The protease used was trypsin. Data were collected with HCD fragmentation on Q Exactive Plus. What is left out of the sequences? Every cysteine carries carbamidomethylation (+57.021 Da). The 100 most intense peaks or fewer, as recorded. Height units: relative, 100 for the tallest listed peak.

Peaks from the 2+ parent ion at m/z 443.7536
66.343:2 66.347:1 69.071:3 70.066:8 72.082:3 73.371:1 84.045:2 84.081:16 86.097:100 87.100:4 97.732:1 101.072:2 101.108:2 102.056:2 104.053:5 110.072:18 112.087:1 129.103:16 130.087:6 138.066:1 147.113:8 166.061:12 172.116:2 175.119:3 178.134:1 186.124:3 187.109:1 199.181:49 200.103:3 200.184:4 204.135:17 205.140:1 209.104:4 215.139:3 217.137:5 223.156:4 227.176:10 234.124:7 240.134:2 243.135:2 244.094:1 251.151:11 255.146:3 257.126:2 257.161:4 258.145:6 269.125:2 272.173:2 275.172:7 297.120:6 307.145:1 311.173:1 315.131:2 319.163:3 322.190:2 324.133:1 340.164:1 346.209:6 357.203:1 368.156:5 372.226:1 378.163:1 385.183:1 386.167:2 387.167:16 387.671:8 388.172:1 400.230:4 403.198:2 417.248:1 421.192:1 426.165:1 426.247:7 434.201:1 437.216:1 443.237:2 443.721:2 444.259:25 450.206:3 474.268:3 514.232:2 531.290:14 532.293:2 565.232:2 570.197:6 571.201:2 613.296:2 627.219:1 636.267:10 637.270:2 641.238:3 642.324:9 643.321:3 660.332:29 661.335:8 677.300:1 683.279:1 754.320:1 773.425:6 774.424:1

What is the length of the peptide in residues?
The peptide is 9 residues long.

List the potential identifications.
IIEGGAAQK (confident, 99%)

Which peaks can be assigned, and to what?
84.045 Imm-E-H2O, 84.081 Imm-K-NH3, 86.097 Imm-L/I, 87.100 Imm-L/I isotope, 101.072 Imm-Q, 101.108 Imm-K, 102.056 Imm-E, 129.103 y1-H2O, 130.087 y1-NH3, 147.113 y1, 199.181 a2, 200.103 internal-AQ, 200.184 a2 isotope, 215.139 internal-IE-CO, 227.176 b2, 243.135 internal-IE, 244.094 internal-EGG, 257.126 internal-GGAA, 257.161 y2-H2O, 258.145 y2-NH3, 275.172 y2, 315.131 internal-EGGA, 346.209 y3, 417.248 y4, 474.268 y5, 531.290 y6, 532.293 y6 isotope, 642.324 y7-H2O, 660.332 y7, 661.335 y7 isotope

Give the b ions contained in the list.
b2.

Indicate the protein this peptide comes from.
Disks large homolog 3 (Dlg3, P70175), residues 278 to 286.

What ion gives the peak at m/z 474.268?
You are looking at y5 at m/z 474.268, which corresponds to the last 5 residues (GAAQK), charge 1+.

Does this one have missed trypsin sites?
There are none.